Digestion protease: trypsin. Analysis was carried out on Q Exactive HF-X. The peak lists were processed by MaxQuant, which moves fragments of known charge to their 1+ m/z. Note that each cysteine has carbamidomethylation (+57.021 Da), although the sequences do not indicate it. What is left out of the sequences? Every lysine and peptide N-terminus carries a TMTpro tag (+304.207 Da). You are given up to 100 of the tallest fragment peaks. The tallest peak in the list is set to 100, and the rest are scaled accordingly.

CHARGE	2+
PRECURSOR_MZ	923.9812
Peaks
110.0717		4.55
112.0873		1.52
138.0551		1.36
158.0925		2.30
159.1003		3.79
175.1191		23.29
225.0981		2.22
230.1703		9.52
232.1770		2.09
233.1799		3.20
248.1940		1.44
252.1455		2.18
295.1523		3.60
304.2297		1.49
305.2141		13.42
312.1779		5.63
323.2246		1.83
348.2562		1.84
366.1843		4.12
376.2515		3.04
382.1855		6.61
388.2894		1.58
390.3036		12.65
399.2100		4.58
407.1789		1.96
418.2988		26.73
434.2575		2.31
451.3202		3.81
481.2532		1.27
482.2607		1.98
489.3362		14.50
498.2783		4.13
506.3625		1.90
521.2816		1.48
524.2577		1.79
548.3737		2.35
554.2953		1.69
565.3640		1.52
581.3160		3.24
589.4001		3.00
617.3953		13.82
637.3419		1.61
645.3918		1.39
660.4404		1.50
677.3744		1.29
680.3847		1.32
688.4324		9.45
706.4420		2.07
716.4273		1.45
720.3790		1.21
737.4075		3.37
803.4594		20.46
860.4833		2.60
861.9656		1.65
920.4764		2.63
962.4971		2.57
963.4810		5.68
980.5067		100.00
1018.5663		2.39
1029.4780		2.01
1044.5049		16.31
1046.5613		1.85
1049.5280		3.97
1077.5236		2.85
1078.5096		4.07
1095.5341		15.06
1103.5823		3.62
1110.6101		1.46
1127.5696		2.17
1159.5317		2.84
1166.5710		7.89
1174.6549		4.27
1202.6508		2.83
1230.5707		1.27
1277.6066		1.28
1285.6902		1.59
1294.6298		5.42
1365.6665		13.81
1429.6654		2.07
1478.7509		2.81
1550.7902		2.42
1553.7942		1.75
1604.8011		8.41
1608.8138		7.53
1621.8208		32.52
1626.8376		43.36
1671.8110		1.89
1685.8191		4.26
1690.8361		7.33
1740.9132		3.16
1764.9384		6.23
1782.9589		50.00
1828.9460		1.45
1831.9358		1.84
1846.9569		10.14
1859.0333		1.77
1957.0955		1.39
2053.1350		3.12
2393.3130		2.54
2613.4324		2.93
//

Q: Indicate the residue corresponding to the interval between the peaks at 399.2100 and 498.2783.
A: The residue mass of valine (V) is 99.0684, which matches the gap of 99.0683.

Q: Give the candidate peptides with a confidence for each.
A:
* LAQAN[Deamidated]GWGVM[Oxidation]VSHR (very high, 99%)

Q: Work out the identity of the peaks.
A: {"immonium H": 110.0717, "immonium R-NH3": 112.0873, "y1-NH3": 158.0925, "y1": 175.1191, "y2-NH3": 295.1523, "tag ion": 305.2141, "y2": 312.1779, "y3-NH3": 382.1855, "a1": 390.3036, "y3": 399.2100, "b1": 418.2988, "y4-NH3": 481.2532, "b2": 489.3362, "y4": 498.2783, "y5-CH4SO": 581.3160, "a3": 589.4001, "b3": 617.3953, "a4": 660.4404, "y6-CH4SO": 680.3847, "b4": 688.4324, "y7-CH4SO": 737.4075, "b5": 803.4594, "b6": 860.4833, "y9-CH4SO": 980.5067, "a7": 1018.5663, "y9": 1044.5049, "b7": 1046.5613, "y10-CH4SO": 1095.5341, "b8": 1103.5823, "y10": 1159.5317, "y11-CH4SO": 1166.5710, "a9": 1174.6549, "b9": 1202.6508, "y11": 1230.5707, "b10-CH4SO": 1285.6902, "y12-CH4SO": 1294.6298, "y13-CH4SO": 1365.6665, "y13": 1429.6654, "prec": 1846.9569}

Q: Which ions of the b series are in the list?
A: b1, b2, b3, b4, b5, b6, b7, b8 and b9.

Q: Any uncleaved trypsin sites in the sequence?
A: No, none.

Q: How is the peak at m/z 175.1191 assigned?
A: The ion y1 accounts for m/z 175.1191: the last residue (R), charge 1+.